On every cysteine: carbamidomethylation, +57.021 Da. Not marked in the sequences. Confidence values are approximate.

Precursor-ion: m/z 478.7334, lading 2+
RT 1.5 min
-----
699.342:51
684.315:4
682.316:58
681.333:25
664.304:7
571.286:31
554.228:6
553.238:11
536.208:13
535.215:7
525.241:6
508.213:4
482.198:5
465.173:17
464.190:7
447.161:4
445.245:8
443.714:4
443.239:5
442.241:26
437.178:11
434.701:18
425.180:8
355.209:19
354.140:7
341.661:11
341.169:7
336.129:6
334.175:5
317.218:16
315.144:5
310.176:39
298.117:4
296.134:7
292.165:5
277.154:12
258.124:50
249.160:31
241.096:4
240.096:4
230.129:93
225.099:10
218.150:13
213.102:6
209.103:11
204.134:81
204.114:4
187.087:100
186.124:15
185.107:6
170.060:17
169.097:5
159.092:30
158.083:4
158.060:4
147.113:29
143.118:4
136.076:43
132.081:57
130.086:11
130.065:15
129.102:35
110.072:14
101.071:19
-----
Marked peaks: 147.113 = y1 +K | 218.150 = y2 +A | 355.209 = y3 +H | 442.241 = y4 +S | 571.286 = y5 +E | 699.342 = y6 +Q | 258.124 = b2 +AW | 129.102 = y1-H2O | 130.086 = y1-NH3 | 681.333 = y6-H2O | 682.316 = y6-NH3 | 341.169 = y6-H2O++ | 341.661 = y6-NH3++ | 434.701 = y7-NH3++ | 230.129 = a2 | 209.103 = internal HA | 225.099 = internal SH | 296.134 = internal SHA | 315.144 = internal WQ | 336.129 = internal ESH-H2O | 354.140 = internal ESH | 425.180 = internal ESHA | 482.198 = internal QESH | 101.071 = imm. Q | 110.072 = imm. H | 159.092 = imm. W
Best match: AWQESHAK (confident, 99%)
Calculated mass: 955.4512 Da | Precursor mass error: +1.1 ppm | Bond coverage: 6 of 7 | Order not fixed by the main ion series: A1-W2

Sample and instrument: organism=Chlamydomonas reinhardtii. The proteins were cleaved with trypsin. Peptides were fragmented with HCD and the spectra were recorded on Q Exactive HF.